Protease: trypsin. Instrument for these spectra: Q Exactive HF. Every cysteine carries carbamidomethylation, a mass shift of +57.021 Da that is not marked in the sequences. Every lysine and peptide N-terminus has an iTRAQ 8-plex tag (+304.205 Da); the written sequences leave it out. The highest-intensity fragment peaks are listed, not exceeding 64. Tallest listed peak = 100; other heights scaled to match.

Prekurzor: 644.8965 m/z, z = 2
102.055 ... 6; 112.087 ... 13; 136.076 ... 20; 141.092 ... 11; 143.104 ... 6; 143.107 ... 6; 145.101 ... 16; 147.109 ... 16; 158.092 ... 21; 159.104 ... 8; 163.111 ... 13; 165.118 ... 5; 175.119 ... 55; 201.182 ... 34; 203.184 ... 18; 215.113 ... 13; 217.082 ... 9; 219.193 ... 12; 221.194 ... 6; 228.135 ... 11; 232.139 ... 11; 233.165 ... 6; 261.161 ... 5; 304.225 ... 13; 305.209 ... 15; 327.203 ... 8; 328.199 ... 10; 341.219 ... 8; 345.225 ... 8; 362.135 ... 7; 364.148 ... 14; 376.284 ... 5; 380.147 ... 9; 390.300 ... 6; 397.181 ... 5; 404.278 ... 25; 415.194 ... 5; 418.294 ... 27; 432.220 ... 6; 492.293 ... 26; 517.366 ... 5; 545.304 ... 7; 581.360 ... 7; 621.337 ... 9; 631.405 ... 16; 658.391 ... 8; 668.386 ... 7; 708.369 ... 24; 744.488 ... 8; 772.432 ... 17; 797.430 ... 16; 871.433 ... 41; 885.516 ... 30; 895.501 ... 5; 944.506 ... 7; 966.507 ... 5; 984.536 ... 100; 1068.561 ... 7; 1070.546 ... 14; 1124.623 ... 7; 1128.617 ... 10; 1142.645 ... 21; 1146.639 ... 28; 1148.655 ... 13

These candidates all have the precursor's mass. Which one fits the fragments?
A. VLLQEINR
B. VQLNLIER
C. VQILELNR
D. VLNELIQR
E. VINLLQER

Which one? E, VINLLQER. Tally of matched b and y ions: 5 for A, 3 for B, 3 for C, 7 for D and 10 for E.

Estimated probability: 0.99
Marked peaks:
102.06 → imm(E)
112.09 → imm(R-NH3)
158.09 → y1-NH3
175.12 → y1
341.22 → INL internal
376.28 → a1
404.28 → b1
415.19 → y3-NH3
432.22 → y3
517.37 → b2
545.30 → y4
631.41 → b3
658.39 → y5
744.49 → b4
772.43 → y6
885.52 → y7
Further peaks fit a co-eluting peptide: LYSEFLGR, charge 2, m/z 644.86; its peaks: y2 232.14, y3 345.23, y4 492.29, b2 581.36, y5 621.34, y6 708.37, b4 797.43, y7 871.43, b5 944.51